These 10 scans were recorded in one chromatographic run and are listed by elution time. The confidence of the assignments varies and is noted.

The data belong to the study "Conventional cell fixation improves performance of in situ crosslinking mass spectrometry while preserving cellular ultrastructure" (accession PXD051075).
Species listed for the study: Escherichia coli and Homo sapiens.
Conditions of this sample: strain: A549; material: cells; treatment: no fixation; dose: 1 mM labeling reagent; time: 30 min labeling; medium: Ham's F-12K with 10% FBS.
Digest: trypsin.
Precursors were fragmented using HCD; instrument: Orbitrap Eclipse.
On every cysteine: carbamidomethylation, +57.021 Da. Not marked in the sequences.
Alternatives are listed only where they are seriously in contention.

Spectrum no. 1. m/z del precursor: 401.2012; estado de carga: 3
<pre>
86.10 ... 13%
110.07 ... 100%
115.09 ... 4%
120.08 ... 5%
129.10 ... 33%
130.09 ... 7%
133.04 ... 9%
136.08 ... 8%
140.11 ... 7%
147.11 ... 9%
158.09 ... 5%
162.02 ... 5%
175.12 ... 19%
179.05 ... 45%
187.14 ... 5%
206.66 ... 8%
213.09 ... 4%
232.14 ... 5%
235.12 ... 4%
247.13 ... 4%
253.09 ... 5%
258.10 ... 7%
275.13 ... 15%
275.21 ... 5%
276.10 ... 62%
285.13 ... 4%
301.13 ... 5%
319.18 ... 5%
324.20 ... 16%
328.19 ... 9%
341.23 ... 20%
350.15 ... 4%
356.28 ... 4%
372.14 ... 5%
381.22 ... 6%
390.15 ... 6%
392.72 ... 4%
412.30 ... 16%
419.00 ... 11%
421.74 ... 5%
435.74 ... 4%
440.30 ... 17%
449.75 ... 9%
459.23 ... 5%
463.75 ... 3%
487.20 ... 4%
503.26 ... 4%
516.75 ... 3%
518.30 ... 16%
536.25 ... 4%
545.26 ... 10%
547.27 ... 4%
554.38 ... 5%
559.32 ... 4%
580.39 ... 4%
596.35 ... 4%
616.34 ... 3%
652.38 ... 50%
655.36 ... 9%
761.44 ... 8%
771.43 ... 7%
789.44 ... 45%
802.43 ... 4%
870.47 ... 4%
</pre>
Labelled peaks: 110.07 -> imm. H | 133.04 -> imm. C(cam) | 179.05 -> y1 | 213.09 -> internal PD | 235.12 -> internal HP | 247.13 -> internal HH-CO | 253.09 -> internal DH | 275.13 -> internal HH | 276.10 -> y2 | 324.20 -> b2-NH3 | 341.23 -> b2 | 350.15 -> internal PDH | 390.15 -> internal DHH | 412.30 -> a3 | 440.30 -> b3 | 463.75 -> b7²⁺ | 487.20 -> internal PDHH | 652.38 -> b5 | 761.44 -> a6 | 771.43 -> b6-H2O | 789.44 -> b6
Possible sequences:
#1 K(prop)RVPDHHPC, 70%
#2 (prop)-KRVPDHHPC, 15%
#3 something else, 15%
The fragments leave the site open.

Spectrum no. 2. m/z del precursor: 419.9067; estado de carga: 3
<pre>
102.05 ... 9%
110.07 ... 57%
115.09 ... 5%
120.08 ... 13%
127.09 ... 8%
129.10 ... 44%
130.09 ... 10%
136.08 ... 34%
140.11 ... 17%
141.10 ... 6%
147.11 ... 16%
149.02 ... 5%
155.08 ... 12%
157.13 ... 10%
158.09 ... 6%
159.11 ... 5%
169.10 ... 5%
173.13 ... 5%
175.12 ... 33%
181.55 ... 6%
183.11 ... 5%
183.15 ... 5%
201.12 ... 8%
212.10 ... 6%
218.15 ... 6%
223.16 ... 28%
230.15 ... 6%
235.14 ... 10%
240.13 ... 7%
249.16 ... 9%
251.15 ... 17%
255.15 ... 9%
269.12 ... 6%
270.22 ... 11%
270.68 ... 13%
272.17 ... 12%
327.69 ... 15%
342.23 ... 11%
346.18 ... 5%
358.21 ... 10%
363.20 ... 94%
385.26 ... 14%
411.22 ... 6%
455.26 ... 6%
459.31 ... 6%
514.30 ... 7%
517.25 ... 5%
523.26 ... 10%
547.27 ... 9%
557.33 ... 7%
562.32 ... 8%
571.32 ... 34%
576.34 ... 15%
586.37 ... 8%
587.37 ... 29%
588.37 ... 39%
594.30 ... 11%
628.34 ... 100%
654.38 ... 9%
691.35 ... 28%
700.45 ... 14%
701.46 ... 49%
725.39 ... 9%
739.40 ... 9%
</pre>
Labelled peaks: 102.05 -> imm. E | 129.10 -> y1-H2O | 130.09 -> y1-NH3 | 147.11 -> y1 | 157.13 -> a1 | 201.12 -> y2-NH3 | 218.15 -> y2 | 270.22 -> a2 | 547.27 -> y5 | 628.34 -> y6-H2O
Possible sequences:
#1 K(prop)IKEGVEEAAK, 25%
#2 KIK(prop)EGVEEAAK, 10%
#3 something else, 65%
The fragments leave the site open.

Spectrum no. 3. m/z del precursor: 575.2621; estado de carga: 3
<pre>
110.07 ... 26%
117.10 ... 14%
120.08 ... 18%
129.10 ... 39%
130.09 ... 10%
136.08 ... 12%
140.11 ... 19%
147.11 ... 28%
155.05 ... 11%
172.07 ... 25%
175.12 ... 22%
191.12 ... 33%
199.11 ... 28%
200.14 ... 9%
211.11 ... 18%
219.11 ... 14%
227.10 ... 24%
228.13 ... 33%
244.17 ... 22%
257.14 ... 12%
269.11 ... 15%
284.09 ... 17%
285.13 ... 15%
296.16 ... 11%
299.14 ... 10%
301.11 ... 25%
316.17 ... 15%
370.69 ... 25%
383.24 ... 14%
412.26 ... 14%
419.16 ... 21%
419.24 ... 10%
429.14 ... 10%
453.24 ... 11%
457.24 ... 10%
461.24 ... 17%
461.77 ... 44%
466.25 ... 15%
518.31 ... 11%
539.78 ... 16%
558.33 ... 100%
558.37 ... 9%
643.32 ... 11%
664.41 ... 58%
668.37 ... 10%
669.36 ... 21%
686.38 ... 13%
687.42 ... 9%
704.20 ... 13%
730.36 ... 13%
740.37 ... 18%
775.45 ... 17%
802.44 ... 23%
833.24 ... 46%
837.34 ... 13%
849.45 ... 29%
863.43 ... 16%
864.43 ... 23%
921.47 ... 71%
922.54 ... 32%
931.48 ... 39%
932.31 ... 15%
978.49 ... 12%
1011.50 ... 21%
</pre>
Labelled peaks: 110.07 -> imm. H | 129.10 -> y1-H2O | 130.09 -> y1-NH3 | 147.11 -> y1 | 269.11 -> b2 | 383.24 -> y3 | 429.14 -> b3 | 664.41 -> y5 | 704.20 -> b5 | 775.45 -> y6-NH3 | 833.24 -> b6 | 932.31 -> b7
Possible sequences:
#1 MHCCDEVQPK(prop)HVK, 85%
#2 something else, 15%
Modified residues: propionylation on K10; Calculated mass: 1722.7640 Da; Matched intensity: 21%; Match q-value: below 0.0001

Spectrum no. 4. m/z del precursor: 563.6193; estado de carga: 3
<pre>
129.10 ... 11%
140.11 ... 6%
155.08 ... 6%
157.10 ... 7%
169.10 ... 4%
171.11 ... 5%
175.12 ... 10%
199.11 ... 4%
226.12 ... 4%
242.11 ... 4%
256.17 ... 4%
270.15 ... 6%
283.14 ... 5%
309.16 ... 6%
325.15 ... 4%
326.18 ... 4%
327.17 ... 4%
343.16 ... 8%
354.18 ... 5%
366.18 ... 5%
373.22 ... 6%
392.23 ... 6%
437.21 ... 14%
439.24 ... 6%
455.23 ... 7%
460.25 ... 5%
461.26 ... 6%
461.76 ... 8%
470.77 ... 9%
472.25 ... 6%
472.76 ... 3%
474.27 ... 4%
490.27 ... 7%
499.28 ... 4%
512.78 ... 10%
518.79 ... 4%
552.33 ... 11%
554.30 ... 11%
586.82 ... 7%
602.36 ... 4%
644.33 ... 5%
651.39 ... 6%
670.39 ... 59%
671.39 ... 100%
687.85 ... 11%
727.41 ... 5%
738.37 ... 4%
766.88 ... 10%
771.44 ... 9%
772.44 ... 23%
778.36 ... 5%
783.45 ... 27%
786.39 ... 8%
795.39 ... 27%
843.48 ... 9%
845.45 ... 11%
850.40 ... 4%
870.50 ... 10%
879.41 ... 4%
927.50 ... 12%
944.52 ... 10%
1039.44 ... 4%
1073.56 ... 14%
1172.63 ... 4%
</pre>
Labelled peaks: 129.10 -> a2 | 157.10 -> b2 | 175.12 -> y1 | 325.15 -> internal EVN-H2O | 343.16 -> internal EVN | 472.76 -> y7²⁺ | 474.27 -> y3 | 586.82 -> y9²⁺ | 602.36 -> y4 | 644.33 -> y10²⁺ | 687.85 -> y11²⁺ | 738.37 -> y12²⁺ | 766.88 -> y13²⁺ | 786.39 -> y14-H2O²⁺ | 795.39 -> y14²⁺ | 845.45 -> y6 | 944.52 -> y7 | 1073.56 -> y8 | 1172.63 -> y9
Possible sequences:
#1 VGGTSDVEVNEKK(prop)DR, 75%
#2 VGGTSDVEVNEK(prop)KDR, 10%
#3 something else, 15%
The fragments leave the site open.

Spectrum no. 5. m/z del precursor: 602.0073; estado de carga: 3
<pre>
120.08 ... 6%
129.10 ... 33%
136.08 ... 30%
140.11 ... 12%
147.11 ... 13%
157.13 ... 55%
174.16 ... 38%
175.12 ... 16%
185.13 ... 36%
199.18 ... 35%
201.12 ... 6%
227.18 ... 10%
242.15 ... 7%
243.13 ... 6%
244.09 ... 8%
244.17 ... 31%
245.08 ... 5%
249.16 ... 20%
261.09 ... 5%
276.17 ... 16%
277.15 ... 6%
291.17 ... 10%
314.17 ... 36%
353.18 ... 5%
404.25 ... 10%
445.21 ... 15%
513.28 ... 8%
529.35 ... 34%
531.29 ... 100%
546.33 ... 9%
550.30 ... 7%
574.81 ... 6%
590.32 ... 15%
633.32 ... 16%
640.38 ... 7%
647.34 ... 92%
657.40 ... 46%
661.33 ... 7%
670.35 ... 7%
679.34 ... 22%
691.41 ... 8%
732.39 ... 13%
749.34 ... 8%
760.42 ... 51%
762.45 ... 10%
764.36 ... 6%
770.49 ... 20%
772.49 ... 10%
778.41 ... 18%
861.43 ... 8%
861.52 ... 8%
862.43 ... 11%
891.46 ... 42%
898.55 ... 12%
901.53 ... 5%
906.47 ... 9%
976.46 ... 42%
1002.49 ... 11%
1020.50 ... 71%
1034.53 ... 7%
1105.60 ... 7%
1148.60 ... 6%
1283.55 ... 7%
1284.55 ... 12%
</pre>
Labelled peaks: 175.12 -> y1 | 529.35 -> y4 | 550.30 -> b4 | 640.38 -> y5-NH3 | 657.40 -> y5 | 661.33 -> b5-H2O | 679.34 -> b5 | 770.49 -> y6 | 778.41 -> b6 | 898.55 -> y7 | 906.47 -> b7 | 1034.53 -> b8
Possible sequences:
#1 EHVK(prop)EVQQLQGK(prop)IR, 85%
#2 something else, 15%
Modified residues: propionylation on K4 and propionylation on K12; Calculated mass: 1803.0003 Da; Matched intensity: 16%; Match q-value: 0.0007

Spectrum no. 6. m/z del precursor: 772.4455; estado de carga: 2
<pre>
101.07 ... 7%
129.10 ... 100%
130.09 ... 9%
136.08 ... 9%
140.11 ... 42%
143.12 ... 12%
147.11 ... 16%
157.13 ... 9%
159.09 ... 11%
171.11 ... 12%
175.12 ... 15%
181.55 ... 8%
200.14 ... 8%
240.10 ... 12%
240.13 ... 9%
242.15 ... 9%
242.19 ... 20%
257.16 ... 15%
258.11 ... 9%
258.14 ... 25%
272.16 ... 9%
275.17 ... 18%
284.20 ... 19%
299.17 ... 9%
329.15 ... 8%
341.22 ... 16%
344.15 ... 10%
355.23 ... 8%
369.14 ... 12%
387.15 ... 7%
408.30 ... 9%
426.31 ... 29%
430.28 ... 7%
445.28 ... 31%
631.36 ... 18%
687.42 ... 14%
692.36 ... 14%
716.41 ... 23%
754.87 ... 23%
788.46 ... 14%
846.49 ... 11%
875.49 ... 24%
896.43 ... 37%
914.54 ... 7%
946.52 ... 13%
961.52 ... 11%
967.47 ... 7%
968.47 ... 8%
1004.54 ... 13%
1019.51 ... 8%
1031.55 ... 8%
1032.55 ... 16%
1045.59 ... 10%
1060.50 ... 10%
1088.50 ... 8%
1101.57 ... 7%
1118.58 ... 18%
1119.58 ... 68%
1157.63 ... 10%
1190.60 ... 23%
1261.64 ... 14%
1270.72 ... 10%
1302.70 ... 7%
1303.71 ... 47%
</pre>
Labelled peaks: 101.07 -> imm. Q | 129.10 -> y1-H2O | 130.09 -> y1-NH3 | 147.11 -> y1 | 159.09 -> imm. W | 242.19 -> b2 | 257.16 -> y2-H2O | 258.14 -> y2-NH3 | 275.17 -> y2 | 299.17 -> internal GIQ | 408.30 -> b3-H2O | 426.31 -> b3 | 445.28 -> y4 | 631.36 -> y5 | 1031.55 -> y9 | 1118.58 -> y10 | 1302.70 -> y11
Possible sequences:
#1 LKK(prop)SADTLWGIQK, 90%
Modified residues: propionylation on K3; Calculated mass: 1542.8770 Da; Matched intensity: 33%; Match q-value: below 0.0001

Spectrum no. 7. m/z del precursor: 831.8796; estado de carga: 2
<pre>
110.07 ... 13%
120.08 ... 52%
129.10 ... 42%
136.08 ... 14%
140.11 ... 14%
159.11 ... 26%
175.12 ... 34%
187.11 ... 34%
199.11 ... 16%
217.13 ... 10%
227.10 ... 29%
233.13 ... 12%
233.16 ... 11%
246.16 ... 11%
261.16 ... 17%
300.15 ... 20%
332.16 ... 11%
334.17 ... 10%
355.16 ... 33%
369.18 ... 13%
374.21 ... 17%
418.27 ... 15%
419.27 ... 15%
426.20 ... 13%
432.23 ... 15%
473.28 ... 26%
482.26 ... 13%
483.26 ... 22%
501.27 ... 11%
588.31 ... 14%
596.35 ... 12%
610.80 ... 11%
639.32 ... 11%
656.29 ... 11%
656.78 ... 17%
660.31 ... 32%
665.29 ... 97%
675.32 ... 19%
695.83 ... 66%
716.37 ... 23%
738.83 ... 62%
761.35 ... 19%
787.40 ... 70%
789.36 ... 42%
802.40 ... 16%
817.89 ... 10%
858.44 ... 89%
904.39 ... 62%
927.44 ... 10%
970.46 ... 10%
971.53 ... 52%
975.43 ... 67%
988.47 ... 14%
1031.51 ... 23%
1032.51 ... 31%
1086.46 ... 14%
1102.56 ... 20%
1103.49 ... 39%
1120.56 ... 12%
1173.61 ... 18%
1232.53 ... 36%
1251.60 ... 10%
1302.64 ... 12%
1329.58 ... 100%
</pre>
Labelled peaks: 120.08 -> imm. F | 159.11 -> a2 | 175.12 -> y1 | 187.11 -> b2 | 199.11 -> internal PE-CO | 227.10 -> internal PE | 246.16 -> y2 | 334.17 -> b3 | 355.16 -> internal PEQ | 426.20 -> internal PEQA | 432.23 -> y3 | 656.29 -> y11-H2O²⁺ | 656.78 -> y11-NH3²⁺ | 665.29 -> y11²⁺ | 675.32 -> y5 | 738.83 -> y12²⁺ | 789.36 -> y6 | 904.39 -> y7 | 975.43 -> y8 | 1086.46 -> y9-NH3 | 1103.49 -> y9 | 1232.53 -> y10 | 1329.58 -> y11
Possible sequences:
#1 SVFPEQAN(deam)NNEWAR, 98%
Modified residues: deamidation on N8; Calculated mass: 1661.7434 Da; Matched intensity: 49%; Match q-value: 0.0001

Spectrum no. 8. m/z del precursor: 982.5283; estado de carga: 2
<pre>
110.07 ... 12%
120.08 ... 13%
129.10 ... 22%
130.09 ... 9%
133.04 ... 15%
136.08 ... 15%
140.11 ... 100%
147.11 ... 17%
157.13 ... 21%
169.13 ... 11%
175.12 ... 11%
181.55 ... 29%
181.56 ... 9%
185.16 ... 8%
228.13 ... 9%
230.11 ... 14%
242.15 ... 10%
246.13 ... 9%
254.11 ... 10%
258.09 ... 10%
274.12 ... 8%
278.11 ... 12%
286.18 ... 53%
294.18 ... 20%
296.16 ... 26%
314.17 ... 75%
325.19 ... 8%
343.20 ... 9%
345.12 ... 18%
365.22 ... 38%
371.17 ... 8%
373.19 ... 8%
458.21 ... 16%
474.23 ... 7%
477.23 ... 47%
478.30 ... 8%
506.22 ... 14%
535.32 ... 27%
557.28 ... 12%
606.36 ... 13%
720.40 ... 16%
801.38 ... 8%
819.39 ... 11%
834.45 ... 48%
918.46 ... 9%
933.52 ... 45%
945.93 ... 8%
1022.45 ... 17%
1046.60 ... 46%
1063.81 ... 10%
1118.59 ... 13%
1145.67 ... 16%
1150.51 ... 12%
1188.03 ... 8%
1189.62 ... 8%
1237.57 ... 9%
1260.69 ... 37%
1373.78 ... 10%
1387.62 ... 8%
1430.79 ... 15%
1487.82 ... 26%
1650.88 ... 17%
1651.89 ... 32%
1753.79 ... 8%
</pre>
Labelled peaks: 120.08 -> imm. F | 129.10 -> y1-H2O | 130.09 -> y1-NH3 | 136.08 -> imm. Y | 147.11 -> y1 | 157.13 -> a1 | 228.13 -> internal GGL | 242.15 -> internal AGI | 278.11 -> internal YGG | 286.18 -> a2 | 294.18 -> y2 | 296.16 -> b2-H2O | 314.17 -> b2 | 365.22 -> y3 | 477.23 -> b3 | 478.30 -> y4 | 535.32 -> y5 | 606.36 -> y6 | 720.40 -> y7 | 801.38 -> b7-H2O | 819.39 -> b7 | 834.45 -> y8 | 918.46 -> b8 | 933.52 -> y9 | 1046.60 -> y10 | 1145.67 -> y11 | 1260.69 -> y12 | 1373.78 -> y13 | 1430.79 -> y14 | 1487.82 -> y15 | 1650.88 -> y16 | 1651.89 -> y16 M+1
Possible sequences:
#1 K(prop)EYGGLDVLVNNAGIAFK, 90%
Modified residues: propionylation on K1; Calculated mass: 1963.0415 Da; Matched intensity: 63%; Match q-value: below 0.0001

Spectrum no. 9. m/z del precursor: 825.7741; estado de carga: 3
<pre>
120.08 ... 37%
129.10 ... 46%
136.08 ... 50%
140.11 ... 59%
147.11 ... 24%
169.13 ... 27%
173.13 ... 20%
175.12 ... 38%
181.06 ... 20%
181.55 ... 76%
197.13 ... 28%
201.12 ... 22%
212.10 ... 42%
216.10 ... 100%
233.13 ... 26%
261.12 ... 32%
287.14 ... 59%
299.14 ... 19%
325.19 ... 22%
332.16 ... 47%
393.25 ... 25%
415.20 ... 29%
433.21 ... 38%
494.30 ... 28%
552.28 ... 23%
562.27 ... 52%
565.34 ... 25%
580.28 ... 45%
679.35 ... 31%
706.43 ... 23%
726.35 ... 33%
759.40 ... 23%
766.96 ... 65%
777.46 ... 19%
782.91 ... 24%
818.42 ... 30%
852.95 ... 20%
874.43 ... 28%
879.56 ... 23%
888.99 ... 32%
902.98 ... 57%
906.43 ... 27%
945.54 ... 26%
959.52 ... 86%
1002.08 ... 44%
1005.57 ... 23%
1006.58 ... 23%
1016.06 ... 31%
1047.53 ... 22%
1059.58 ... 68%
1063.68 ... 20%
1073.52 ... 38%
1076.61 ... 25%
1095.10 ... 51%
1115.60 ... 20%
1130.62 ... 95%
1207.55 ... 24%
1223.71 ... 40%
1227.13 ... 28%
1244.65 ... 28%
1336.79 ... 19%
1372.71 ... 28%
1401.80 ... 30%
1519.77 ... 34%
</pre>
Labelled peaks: 120.08 -> imm. F | 175.12 -> y1 | 216.10 -> b2 | 287.14 -> b3 | 759.40 -> y6 | 874.43 -> y7 | 902.98 -> y14²⁺ | 959.52 -> y15²⁺ | 1016.06 -> y16²⁺ | 1059.58 -> y17²⁺ | 1095.10 -> y18²⁺ | 1115.60 -> y9 | 1130.62 -> y19²⁺ | 1244.65 -> y10 | 1372.71 -> y11 | 1519.77 -> y12
Possible sequences:
#1 SQAASILTK(prop)FQELKDVQDELR, 80%
#2 something else, 20%

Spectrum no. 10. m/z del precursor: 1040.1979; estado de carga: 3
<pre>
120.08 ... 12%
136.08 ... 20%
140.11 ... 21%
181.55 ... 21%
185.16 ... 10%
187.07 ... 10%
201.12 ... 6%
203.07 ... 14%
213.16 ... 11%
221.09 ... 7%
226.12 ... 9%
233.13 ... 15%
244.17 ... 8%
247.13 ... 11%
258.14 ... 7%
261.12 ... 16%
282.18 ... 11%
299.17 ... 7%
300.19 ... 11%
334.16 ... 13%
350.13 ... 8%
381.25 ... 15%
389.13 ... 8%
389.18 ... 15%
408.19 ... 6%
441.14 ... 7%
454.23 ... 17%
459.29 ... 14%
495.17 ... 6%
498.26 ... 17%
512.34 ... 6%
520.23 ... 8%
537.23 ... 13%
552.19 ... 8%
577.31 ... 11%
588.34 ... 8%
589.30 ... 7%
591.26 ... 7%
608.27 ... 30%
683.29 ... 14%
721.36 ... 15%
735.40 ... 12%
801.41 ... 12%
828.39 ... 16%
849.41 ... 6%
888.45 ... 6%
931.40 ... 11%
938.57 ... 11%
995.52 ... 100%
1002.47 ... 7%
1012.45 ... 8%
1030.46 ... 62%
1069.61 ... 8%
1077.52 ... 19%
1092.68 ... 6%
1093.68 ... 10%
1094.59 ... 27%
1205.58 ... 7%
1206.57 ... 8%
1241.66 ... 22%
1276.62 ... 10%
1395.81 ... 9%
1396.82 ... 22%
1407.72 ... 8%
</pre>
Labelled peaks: 120.08 -> imm. F | 136.08 -> imm. Y | 185.16 -> a2 | 213.16 -> b2 | 258.14 -> y2-NH3 | 282.18 -> b3-H2O | 300.19 -> b3 | 381.25 -> b4-H2O | 408.19 -> internal PYF | 459.29 -> y4 | 495.17 -> internal YDTD | 498.26 -> y8²⁺ | 512.34 -> b5 | 537.23 -> internal PYFE | 588.34 -> y5 | 608.27 -> internal PYFEA | 721.36 -> internal PYFEAI | 735.40 -> y6 | 938.57 -> b8 | 995.52 -> y8 | 1069.61 -> b9 | 1094.59 -> y9 | 1241.66 -> y10
Possible sequences:
#1 LVSVLQNK(prop)MSNYDTDLFVPYFEAIQK, 40%
#2 something else, 60%